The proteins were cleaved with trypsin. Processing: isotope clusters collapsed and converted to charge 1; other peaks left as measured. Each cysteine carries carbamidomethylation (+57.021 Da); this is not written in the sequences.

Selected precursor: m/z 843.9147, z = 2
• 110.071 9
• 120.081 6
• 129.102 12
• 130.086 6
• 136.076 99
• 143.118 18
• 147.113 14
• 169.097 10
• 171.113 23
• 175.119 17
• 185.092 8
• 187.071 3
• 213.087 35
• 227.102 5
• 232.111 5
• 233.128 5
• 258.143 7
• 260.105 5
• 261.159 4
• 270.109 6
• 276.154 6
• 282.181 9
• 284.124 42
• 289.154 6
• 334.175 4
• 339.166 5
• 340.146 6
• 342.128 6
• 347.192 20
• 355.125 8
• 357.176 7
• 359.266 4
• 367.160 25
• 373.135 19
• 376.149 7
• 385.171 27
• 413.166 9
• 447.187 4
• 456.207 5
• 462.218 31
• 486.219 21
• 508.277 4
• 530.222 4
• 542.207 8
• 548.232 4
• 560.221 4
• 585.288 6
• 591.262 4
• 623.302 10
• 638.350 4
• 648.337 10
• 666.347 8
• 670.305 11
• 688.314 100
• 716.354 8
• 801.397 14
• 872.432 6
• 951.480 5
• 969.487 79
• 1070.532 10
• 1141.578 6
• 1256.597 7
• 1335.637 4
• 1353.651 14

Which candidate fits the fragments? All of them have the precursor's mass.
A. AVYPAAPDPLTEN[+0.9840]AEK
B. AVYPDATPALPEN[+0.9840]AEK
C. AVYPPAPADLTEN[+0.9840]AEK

B (AVYPDATPALPEN[+0.9840]AEK).

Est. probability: 99%
Ion assignments: 129.102 is y1-H2O, 130.086 is y1-NH3, 136.076 is imm Y, 143.118 is a2, 147.113 is y1, 169.097 is int(PA), 171.113 is b2, 185.092 is int(PD-CO), 187.071 is int(DA), 213.087 is int(PD), 227.102 is int(PE), 258.143 is y2-H2O, 276.154 is y2, 282.181 is int(PAL), 284.124 is int(PDA), 334.175 is b3, 342.128 is int(PEN[+0.9840]), 347.192 is y3, 376.149 is int(YPD), 385.171 is int(PDAT), 413.166 is int(PEN[+0.9840]A), 447.187 is int(YPDA), 462.218 is y4, 508.277 is int(PALPE), 542.207 is int(PEN[+0.9840]AE), 591.262 is y5, 623.302 is int(PALPEN[+0.9840]), 670.305 is y6-H2O, 688.314 is y6, 801.397 is y7, 872.432 is y8, 951.480 is y9-H2O, 969.487 is y9, 1070.532 is y10, 1141.578 is y11, 1256.597 is y12, 1335.637 is y13-H2O, 1353.651 is y13